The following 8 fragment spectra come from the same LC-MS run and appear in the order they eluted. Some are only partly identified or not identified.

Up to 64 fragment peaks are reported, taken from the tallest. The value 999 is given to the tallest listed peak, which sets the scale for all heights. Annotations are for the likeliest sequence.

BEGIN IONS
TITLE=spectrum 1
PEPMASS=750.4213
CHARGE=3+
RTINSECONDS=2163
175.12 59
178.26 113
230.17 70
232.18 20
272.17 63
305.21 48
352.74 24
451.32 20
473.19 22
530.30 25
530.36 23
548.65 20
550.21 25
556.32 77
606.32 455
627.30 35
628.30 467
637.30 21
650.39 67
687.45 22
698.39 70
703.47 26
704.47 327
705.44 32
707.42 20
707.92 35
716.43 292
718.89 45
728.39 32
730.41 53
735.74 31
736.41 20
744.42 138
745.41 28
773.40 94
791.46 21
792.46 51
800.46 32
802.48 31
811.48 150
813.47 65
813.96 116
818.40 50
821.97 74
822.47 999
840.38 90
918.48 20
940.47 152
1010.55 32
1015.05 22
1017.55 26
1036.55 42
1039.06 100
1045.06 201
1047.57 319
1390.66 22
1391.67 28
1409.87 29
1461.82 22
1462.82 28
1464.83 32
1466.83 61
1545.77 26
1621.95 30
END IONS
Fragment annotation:
175.12: y1+
272.17: y2+
305.21: whole tag
352.74: y3++
628.30: b2+
687.45: y3-NH3+
704.47: y3+
705.44: y7++
744.42: precursor-H2O+++
773.40: b8++
802.48: y4-NH3+
811.48: y9++
840.38: b4+
918.48: internal PDK[TMTpro]TGD
1409.87: y7+
1545.77: b8+
1621.95: y9+
Ranked matches: {"[TMTpro]-WDPDK[TMTpro]TGDK[TMTpro]PR and a sodium ion in place of a proton (+21.982 Da), position not fixed by the fragments": "90%"}
Observed mass: 2248.242 Da

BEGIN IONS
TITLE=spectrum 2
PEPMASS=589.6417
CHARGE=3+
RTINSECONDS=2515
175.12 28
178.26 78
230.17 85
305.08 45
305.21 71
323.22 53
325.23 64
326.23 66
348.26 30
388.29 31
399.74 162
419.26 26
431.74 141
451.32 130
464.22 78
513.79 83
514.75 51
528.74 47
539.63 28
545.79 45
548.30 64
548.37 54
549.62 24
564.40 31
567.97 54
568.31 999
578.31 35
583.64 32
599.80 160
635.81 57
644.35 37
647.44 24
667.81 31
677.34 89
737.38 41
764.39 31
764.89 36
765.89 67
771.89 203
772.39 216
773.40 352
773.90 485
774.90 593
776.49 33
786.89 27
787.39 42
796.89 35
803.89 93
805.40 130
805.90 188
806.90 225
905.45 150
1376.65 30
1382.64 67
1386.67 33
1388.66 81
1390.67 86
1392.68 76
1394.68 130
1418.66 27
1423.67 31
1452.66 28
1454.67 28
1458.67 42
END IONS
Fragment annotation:
305.21: whole tag
399.74: y4-CH4SO++
419.26: b1+
431.74: y4++
451.32: y1+
513.79: y6-CH4SO++
545.79: y6++
548.30: b2+
564.40: y2+
568.31: precursor-CH4SO+++
583.64: precursor-H2O+++
647.44: y3-CH4SO+
677.34: b3+
773.40: b4-NH3+
905.45: b5+
Ranked matches: {"[TMTpro]-NEEIDEM[Oxidation]IK[TMTpro] with a sodium ion in place of a proton (+21.982 Da) (unlocalised)": "90%"}
Observed mass: 1765.903 Da

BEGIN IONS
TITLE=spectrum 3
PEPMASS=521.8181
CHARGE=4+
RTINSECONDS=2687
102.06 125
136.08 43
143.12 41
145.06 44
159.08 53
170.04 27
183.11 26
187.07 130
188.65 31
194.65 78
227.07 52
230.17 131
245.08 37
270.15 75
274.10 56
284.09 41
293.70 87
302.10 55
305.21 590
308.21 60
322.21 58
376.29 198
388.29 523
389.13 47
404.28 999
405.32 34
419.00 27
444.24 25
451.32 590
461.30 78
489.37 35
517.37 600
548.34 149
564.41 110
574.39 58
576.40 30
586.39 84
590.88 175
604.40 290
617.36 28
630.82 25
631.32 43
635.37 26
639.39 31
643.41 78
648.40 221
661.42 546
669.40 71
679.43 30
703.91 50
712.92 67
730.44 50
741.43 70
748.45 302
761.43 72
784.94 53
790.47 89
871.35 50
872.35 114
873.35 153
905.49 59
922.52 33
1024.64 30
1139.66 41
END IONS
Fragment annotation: none
Ranked matches: not identified
Observed mass: 2083.243 Da

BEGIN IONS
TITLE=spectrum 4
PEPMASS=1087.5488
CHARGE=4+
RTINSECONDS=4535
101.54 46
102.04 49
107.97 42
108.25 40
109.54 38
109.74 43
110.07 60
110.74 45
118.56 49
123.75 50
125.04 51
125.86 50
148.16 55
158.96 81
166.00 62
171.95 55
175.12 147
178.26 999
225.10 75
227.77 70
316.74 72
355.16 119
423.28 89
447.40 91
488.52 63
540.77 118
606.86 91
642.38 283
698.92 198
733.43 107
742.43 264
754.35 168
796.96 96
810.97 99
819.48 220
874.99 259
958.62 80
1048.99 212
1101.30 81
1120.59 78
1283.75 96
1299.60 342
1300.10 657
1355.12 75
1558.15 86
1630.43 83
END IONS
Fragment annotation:
110.07: Imm-H
175.12: y1+
225.10: internal SH
355.16: internal PQE
540.77: y8++
606.86: b5++
642.38: b6++
698.92: b7++
733.43: b8-H2O++
742.43: b8++
754.35: y12++
810.97: b9++
874.99: b10++
1048.99: y17++
1283.75: b6+
1299.60: y21++
1300.10: y21++ 13C
1355.12: y22-NH3++
Ranked matches: {"[TMTpro]-K[TMTpro]LC[Carbamidomethyl]MAALSHQPQEFPTYVEPTNDEIC[Carbamidomethyl]EAFRR via the M+1 peak": "90%"}
Modified residues: a TMTpro tag on the N-terminus, a TMTpro tag on K1, carbamidomethylation on C3 and carbamidomethylation on C26
Calculated mass: 4345.1579 Da
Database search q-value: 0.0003
Observed mass: 4346.166 Da (M+1 peak)

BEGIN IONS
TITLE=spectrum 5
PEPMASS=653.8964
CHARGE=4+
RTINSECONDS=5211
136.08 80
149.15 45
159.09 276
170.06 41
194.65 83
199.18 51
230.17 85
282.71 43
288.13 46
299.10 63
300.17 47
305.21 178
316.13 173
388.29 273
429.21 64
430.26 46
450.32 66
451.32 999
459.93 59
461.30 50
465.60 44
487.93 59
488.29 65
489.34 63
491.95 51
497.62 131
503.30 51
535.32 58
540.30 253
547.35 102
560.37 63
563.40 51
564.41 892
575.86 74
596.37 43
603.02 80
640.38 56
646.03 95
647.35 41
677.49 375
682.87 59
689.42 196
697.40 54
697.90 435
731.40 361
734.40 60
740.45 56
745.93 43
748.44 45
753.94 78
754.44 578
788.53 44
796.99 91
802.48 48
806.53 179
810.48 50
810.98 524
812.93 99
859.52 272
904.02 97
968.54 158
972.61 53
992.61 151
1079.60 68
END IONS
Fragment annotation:
159.09: Imm-W
282.71: y2++
288.13: internal WE-CO
300.17: internal IW
305.21: whole tag
316.13: internal WE
429.21: internal IWE
451.32: y1+
465.60: b7+++
488.29: y5-NH3++
503.30: b8+++
547.35: b2+
564.41: y2+
575.86: b5++
603.02: b10+++
640.38: b6++
646.03: b11+++
677.49: y3+
697.90: b7++
734.40: internal GK[TMTpro]ED
745.93: b8-NH3++
754.44: b8++
788.53: y4-H2O+
806.53: y4+
810.98: b9++
904.02: b10++
968.54: b11++
992.61: y5+
Ranked matches: {"[TMTpro]-KNNGK[TMTpro]EDLIWEILK[TMTpro]": "70%", "K[TMTpro]NNGK[TMTpro]EDLIWEILK[TMTpro]": "30%"}
Observed mass: 2611.556 Da

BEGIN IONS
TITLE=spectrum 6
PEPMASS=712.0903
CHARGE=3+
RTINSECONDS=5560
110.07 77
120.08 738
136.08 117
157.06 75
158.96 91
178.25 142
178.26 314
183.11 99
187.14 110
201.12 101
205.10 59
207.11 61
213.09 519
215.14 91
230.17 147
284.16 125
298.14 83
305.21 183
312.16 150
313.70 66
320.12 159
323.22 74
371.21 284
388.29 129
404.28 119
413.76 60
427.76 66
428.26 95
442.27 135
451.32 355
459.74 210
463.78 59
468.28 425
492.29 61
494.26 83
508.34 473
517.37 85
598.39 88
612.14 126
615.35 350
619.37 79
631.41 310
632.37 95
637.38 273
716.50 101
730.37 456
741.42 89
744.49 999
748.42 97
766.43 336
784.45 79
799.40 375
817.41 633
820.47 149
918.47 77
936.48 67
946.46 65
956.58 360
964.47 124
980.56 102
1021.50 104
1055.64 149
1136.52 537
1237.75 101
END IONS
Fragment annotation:
305.21: whole tag
312.16: internal PDV
404.28: b1+
451.32: y1+
508.34: y2+
517.37: b2+
619.37: y3-H2O+
631.41: b4+
637.38: y3+
716.50: a5+
744.49: b5+
748.42: y4-H2O+
766.43: y4+
956.58: b7+
980.56: y6+
1055.64: b8+
1237.75: b10-H2O+
Ranked matches: {"[TMTpro]-VLGGLPDVVTIQ[Deamidated]EGK[TMTpro]": "99%"}
Modified residues: a TMTpro tag on the N-terminus, deamidation on Q12 and a TMTpro tag on K15
Calculated mass: 2133.2542 Da
Mass error: -2.4 ppm
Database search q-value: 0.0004
Observed mass: 2133.249 Da

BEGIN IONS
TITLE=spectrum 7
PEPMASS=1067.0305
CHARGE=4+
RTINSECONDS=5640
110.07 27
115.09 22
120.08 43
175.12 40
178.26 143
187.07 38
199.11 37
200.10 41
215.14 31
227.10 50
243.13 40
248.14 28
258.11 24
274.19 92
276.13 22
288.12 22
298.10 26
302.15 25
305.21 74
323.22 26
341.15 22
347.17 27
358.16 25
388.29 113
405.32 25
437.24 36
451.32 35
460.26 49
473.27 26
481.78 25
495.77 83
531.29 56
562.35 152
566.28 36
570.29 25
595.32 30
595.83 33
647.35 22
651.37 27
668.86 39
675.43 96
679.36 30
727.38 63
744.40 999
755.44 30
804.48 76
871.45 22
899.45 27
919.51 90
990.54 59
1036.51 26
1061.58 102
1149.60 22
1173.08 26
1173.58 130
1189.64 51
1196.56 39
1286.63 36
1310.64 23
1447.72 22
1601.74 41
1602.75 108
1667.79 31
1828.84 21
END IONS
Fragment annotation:
110.07: Imm-H
120.08: Imm-F
175.12: y1+
187.07: internal DA
199.11: internal PE-CO
200.10: internal AQ
215.14: internal EI-CO
227.10: internal PE
243.13: internal EI
248.14: internal QF-CO
258.11: internal DAA
274.19: y2+
276.13: internal QF
288.12: internal TAD
305.21: whole tag
347.17: internal AQF
358.16: internal IED
405.32: a1+
437.24: internal EPPL
460.26: b5++
495.77: b6++
531.29: b7++
562.35: b2+
566.28: internal PPLEE
570.29: internal PPFEV
595.32: b8++
595.83: b8++ 13C
647.35: y5+
668.86: b9++
675.43: b3+
679.36: internal PPLEEL
727.38: y6-NH3+
744.40: y6+
804.48: b4+
919.51: b5+
990.54: b6+
1061.58: b7+
1173.08: y20++
1189.64: b8+
1196.56: y10+
1602.75: y28++
Ranked matches: {"K[TMTpro]EIEDAAQFATADPEPPLEELGYHIYSSDPPFEVR": "85%", "something unlisted": "15%"}
Modified residues: a TMTpro tag on K1
Calculated mass: 4264.0813 Da
Mass error: +2.7 ppm
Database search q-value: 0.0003
Observed mass: 4264.093 Da

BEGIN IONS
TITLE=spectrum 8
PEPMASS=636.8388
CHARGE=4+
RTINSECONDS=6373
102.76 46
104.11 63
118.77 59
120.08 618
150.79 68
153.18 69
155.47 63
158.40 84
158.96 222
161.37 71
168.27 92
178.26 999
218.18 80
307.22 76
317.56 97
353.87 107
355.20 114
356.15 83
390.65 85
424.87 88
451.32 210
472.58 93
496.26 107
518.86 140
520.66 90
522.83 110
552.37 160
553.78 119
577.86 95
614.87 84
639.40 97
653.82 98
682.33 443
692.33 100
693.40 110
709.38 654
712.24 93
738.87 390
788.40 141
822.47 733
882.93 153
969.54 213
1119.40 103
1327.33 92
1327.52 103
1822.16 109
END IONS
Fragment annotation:
120.08: Imm-F
451.32: y1+
552.37: y2+
553.78: y7++
639.40: y3+
653.82: y9++
682.33: y10++
709.38: b4+
738.87: y11++
788.40: y12++
822.47: b5+
969.54: b6+
Ranked matches: {"[TMTpro]-AAFDIFVLGAEDGC[Carbamidomethyl]ISTK[TMTpro] and a sodium ion in place of a proton (+21.982 Da), position not fixed by the fragments": "90%"}
Observed mass: 2543.326 Da

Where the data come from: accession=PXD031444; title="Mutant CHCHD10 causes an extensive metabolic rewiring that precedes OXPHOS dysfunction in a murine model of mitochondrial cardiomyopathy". Taxon: Mus musculus. Conditions of this sample: material: heart. Cleavage enzyme: trypsin. Fragment spectra were generated by HCD and measured on Orbitrap Fusion Lumos.